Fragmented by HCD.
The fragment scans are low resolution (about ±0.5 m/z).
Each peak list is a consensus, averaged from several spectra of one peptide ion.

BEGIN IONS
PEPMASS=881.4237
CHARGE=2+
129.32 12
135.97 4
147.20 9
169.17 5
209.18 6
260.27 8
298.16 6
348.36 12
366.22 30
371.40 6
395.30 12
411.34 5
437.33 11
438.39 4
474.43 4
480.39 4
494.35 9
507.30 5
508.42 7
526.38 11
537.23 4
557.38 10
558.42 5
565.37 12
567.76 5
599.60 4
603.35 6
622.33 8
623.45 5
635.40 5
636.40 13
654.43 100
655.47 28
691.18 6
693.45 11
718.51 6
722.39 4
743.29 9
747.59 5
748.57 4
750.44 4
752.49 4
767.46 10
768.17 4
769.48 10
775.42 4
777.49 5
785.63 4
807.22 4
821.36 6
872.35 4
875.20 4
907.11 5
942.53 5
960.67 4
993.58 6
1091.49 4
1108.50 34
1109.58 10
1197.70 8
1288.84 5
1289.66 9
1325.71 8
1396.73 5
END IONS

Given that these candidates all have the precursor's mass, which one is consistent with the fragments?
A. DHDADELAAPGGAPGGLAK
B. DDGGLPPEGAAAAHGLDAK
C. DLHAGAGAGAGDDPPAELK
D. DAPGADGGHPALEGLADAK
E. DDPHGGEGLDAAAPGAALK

Candidate C: DLHAGAGAGAGDDPPAELK.

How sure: 99%
Peak annotations:
y1 147.20
y2 260.27
y5 557.38
y6 654.43
y7 769.48
y13 1197.70
y13^2 599.60
y15 1325.71
y16 1396.73
y17^2 767.46
b3 366.22
b4 437.33
b5 494.35
b6 565.37
b7 622.33
b8 693.45
b9 750.44
b10 821.36
b12 993.58
b13 1108.50
y6-18 636.40
y7-17 752.49
y11-18^2 526.38
b3-18 348.36
b13-17 1091.49
a9 722.39
b4+i 438.39
y5+i 558.42
y6+i 655.47
b13+i 1109.58